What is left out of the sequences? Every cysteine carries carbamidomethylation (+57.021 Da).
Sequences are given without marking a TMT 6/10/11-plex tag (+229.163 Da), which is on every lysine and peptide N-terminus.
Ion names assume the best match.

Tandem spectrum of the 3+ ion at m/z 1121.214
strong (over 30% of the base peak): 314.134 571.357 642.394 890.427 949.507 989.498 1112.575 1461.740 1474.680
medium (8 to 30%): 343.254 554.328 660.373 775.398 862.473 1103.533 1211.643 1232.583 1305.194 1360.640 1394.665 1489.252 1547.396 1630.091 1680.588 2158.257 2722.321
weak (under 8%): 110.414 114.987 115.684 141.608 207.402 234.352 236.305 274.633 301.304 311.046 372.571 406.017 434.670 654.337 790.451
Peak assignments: 314.134 is internal PTD; 343.254 is b(1); 554.328 is y(5)-NH3; 571.357 is y(5); 642.394 is y(6); 660.373 is b(3); 775.398 is b(4); 862.473 is y(8); 890.427 is b(5); 949.507 is y(9); 989.498 is b(6); 1103.533 is b(7); 1112.575 is y(10); 1211.643 is y(11); 1232.583 is b(8); 1360.640 is b(9); 1461.740 is y(13); 1474.680 is b(10)
Candidates, best first: {"LWMDDVNEQNPTDISYVYSGYAPLSVR": "99%"}
Molecular formula: C148[13C]4H226N35[15N]O48S
Share of listed intensity explained: 80%
Bond coverage: 16 of 26
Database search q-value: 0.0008
Taxon: Homo sapiens
Order not shown by the fragments: W2-M3, P11-I14, S15-Y16, G20-Y21, P23-R27

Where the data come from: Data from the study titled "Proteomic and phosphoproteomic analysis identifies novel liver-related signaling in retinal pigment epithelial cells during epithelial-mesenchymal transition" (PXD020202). The sample was taken from Homo sapiens. Recorded for this sample: strain: hiPSC-derived retinal pigment epithelium (from IMR-90 fibroblast iPSCs); material: cells. Proteins were cut into peptides with trypsin. Data acquired on Q Exactive. These are deconvoluted peaks, so an ion of higher charge, the precursor included, can appear at its 1+ m/z.